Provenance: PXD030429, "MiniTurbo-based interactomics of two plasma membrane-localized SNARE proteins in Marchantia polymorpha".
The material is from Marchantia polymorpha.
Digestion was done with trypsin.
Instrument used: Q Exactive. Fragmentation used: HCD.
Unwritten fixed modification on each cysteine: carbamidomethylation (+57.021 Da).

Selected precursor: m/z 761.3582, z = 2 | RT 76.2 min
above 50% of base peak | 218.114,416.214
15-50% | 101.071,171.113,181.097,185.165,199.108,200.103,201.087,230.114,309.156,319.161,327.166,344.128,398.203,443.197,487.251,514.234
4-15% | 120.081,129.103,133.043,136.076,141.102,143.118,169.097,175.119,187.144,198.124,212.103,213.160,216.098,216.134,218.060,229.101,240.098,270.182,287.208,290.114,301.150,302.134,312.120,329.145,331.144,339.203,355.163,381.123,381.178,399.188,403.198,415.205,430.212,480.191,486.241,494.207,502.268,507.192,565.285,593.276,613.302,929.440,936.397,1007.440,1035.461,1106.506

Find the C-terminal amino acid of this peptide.
Alanine (A)

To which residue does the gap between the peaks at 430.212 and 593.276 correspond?
The separation is 163.064, consistent with tyrosine (Y) at residue mass 163.063.

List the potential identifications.
1. VLGCYPMDVAPTQA | 0.99

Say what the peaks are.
{"y2 +QA": 218.114, "y3 +T": 319.161, "y4 +P": 416.214, "y5 +A": 487.251, "y9": 929.440, "b2 +VL": 213.160, "b3 +G": 270.182, "b4 +C": 430.212, "b5 +Y": 593.276, "b8 +PMD": 936.397, "b9 +V": 1035.461, "b10 +A": 1106.506, "y2-18": 200.103, "y2-17": 201.087, "y3-18": 301.150, "y3-17": 302.134, "y4-18": 398.203, "y4-17": 399.188, "a2": 185.165, "internal-AP-28": 141.102, "internal-LG-28": 143.118, "internal-AP": 169.097, "internal-LG": 171.113, "internal-PT-18": 181.097, "internal-PT": 199.108, "internal-TQ-18": 212.103, "internal-GC": 218.060, "internal-PM": 229.101, "internal-TQ": 230.114, "internal-PTQ-18": 309.156, "internal-PTQ": 327.166, "internal-LGC": 331.144, "internal-PMD": 344.128, "internal-GCY": 381.123, "internal-PMDV": 443.197, "internal-LGCY": 494.207, "internal-YPMD": 507.192, "internal-PMDVA": 514.234, "imm(Q)": 101.071, "imm(C(cam))": 133.043, "imm(Y)": 136.076}

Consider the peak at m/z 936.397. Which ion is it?
You are looking at b8 at m/z 936.397, which corresponds to the first 8 residues (VLGCYPMD), charge 1+.

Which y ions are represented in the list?
y2, y3, y4, y5 and y9.